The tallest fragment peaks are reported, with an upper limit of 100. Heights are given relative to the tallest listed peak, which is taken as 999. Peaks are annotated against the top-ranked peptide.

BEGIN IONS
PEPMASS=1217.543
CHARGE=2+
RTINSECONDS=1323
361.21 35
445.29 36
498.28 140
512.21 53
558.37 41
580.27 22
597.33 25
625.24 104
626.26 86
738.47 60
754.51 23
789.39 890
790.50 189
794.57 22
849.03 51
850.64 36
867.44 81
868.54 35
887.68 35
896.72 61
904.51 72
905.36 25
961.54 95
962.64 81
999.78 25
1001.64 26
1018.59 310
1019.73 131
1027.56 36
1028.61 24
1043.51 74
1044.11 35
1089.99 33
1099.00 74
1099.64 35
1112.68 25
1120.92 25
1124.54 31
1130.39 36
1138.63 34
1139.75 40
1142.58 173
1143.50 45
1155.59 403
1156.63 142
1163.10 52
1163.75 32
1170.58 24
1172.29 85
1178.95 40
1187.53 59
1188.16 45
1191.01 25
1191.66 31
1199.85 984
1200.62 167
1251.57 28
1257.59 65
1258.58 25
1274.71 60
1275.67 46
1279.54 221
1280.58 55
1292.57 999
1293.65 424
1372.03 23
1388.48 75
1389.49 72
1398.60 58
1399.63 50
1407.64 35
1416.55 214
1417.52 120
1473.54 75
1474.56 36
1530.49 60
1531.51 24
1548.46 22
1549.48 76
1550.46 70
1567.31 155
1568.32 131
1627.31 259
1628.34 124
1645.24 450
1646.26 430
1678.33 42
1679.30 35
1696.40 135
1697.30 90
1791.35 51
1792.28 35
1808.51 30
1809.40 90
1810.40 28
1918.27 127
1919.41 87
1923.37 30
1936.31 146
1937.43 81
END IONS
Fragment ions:
mz,ion
361.21,y2 +WR
498.28,y3 +H
789.39,y5 +YK
904.51,y6 +D
961.54,y7 +G
1018.59,y8 +G
1155.59,y9 +H
1292.57,y10 +H
1407.64,y11 +D
1696.40,y13 +EC[Carbamidomethyl]
1043.51,y16++ +YIL
512.21,b4
625.24,b5 +I
738.47,b6 +L
867.44,b7 +E
1027.56,b8 +C[Carbamidomethyl]
1142.58,b9 +D
1279.54,b10 +H
1416.55,b11 +H
1473.54,b12 +G
1530.49,b13 +G
1808.51,b15 +DY
1138.63,y9-NH3
1274.71,y10-H2O
1549.48,y12-H2O
1124.54,b9-H2O
1398.60,b11-H2O
597.33,a5
1251.57,a10
790.50,y5 iso1
868.54,b7 iso1
1019.73,y8 iso1
1028.61,b8 iso1
1143.50,b9 iso1
1156.63,y9 iso1
1280.58,b10 iso1
1293.65,y10 iso1
1417.52,b11 iso1
1474.56,b12 iso1
1531.51,b13 iso1
1550.46,y12-H2O iso1
1697.30,y13 iso1
Top hit: GYQYILEC[Carbamidomethyl]DHHGGDYKHWR
Confidence: 0.99
PTMs: carbamidomethylation on C8
Monoisotopic mass: 2433.0709 Da
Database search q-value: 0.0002
Precursor neutral mass: 2433.071 Da
Stretches of unproven order: G1-Q3, W18-R19

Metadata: The biological source of the sample is Rattus norvegicus. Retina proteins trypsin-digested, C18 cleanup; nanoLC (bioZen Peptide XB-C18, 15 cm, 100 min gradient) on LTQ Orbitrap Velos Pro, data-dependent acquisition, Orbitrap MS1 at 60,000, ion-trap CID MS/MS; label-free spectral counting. Sample conditions: strain: Brown Norway; material: retina. The digesting enzyme was trypsin. Instrument for these spectra: LTQ Orbitrap Velos. Expect fragment mass errors of up to 0.5 m/z.